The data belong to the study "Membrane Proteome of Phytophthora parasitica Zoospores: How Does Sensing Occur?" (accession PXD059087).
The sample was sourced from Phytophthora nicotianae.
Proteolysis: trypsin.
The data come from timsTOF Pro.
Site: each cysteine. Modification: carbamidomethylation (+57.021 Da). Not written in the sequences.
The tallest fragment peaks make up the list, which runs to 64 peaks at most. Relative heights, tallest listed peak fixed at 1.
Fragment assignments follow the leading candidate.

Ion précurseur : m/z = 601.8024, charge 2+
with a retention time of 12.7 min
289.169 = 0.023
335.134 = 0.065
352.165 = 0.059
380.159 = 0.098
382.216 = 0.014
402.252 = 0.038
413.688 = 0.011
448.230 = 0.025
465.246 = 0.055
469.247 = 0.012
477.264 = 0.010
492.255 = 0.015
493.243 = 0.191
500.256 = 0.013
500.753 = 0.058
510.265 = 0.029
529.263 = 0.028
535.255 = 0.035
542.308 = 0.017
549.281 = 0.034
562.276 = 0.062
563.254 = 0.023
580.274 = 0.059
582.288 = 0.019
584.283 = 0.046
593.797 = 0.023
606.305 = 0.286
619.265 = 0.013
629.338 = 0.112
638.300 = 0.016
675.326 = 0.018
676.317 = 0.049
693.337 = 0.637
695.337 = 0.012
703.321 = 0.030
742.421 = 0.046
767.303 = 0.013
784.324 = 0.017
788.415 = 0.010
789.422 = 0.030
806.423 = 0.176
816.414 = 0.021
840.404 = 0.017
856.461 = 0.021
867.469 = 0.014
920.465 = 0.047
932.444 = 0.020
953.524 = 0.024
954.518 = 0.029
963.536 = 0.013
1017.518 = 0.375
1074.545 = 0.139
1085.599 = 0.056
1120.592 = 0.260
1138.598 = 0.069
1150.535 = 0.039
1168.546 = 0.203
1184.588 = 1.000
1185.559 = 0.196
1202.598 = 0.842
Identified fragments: 402.252 (y3 +INR), 549.281 (y4 +M(+15.99)), 606.305 (y5 +G), 693.337 (y6 +S), 806.423 (y7 +L), 920.465 (y8 +N), 1017.518 (y9 +P), 1074.545 (y10 +G), 510.265 (b5), 542.308 (y5-CH4SO), 629.338 (y6-CH4SO), 675.326 (y6-H2O), 676.317 (y6-NH3), 742.421 (y7-CH4SO), 788.415 (y7-H2O), 856.461 (y8-CH4SO), 953.524 (y9-CH4SO), 500.256 (y9-H2O++), 500.753 (y9-NH3++), 529.263 (y10-NH3++), 380.159 (b4-NH3), 492.255 (b5-H2O), 493.243 (b5-NH3), 580.274 (b6-NH3), 784.324 (b8-NH3), 1202.598 (p)
Sequence: QGPNLSGM(+15.99)INR - 99%
Calculated monoisotopic mass: 1201.5874 Da
Intensity explained: 57%
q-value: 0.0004
Taxon: Phytophthora nicotianae
Precursor neutral mass: 1201.590 Da
Stretches of unproven order: I9-R11